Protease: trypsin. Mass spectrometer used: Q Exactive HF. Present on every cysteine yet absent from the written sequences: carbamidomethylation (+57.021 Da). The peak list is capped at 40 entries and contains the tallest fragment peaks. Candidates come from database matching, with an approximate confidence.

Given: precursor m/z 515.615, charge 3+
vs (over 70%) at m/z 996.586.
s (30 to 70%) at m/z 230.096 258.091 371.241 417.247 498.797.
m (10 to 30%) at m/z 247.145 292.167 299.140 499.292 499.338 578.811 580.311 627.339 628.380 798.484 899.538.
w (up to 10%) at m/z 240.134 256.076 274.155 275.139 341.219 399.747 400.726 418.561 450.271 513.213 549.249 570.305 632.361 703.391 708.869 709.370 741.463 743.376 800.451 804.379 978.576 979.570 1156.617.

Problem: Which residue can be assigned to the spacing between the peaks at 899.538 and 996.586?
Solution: A gap of 97.048 fits proline (P), residue mass 97.053.

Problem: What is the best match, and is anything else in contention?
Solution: KYPCPTGIEKPVR (almost certain, 99%)

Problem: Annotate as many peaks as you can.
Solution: 371.24 (y3), 499.34 (y4), 628.38 (y5), 741.46 (y6), 798.48 (y7), 399.75 (y7++), 899.54 (y8), 450.27 (y8++), 996.59 (y9), 498.80 (y9++), 1156.62 (y10), 578.81 (y10++), 627.34 (y11++), 418.56 (y11+++), 708.87 (y12++), 292.17 (b2), 549.25 (b4), 804.38 (b7), 978.58 (y9-H2O), 570.31 (y10-NH3++), 274.16 (b2-H2O), 275.14 (b2-NH3), 230.10 (PC-CO internal), 258.09 (PC internal), 513.21 (PCPTG internal), 709.37 (y12++ 13C)